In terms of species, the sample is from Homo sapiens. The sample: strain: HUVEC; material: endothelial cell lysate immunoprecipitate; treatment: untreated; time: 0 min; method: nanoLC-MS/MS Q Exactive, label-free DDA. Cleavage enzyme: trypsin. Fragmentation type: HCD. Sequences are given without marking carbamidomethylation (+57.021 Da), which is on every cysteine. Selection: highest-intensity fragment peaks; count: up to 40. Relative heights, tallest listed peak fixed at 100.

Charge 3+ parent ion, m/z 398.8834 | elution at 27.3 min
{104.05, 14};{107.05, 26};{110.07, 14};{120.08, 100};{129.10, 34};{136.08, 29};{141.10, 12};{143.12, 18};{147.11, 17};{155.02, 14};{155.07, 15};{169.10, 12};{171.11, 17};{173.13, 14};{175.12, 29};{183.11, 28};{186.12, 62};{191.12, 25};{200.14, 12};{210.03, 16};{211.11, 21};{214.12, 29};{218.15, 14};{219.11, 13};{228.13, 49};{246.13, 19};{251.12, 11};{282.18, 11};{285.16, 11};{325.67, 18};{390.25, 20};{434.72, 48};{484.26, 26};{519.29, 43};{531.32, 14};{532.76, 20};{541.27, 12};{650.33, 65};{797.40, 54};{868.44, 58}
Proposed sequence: LNVAFMESKR
Reliability: 99%
Next best: none
PTMs: none; Calculated mass: 1193.6227 Da; Error: +4.8 ppm; Intensity explained: 71%; Cleavages seen: 7 of 9; Protein match: Supervillin (SVIL, O95425); Protein positions: 1383-1392; Measured neutral mass: 1193.628 Da
Peak assignments:
104.05,imm M
120.08,imm F
143.12,int. VA-CO
171.11,int. VA
175.12,y_1
186.12,int. NV-CO
191.12,int. AF-CO
200.14,a_2
211.11,b_2-NH3
214.12,int. NV
219.11,int. AF
228.13,b_2
285.16,int. NVA
325.67,y_5^2
390.25,y_3
434.72,y_7^2
484.26,y_8^2
519.29,y_4
532.76,y_9-NH3^2
650.33,y_5
797.40,y_6
868.44,y_7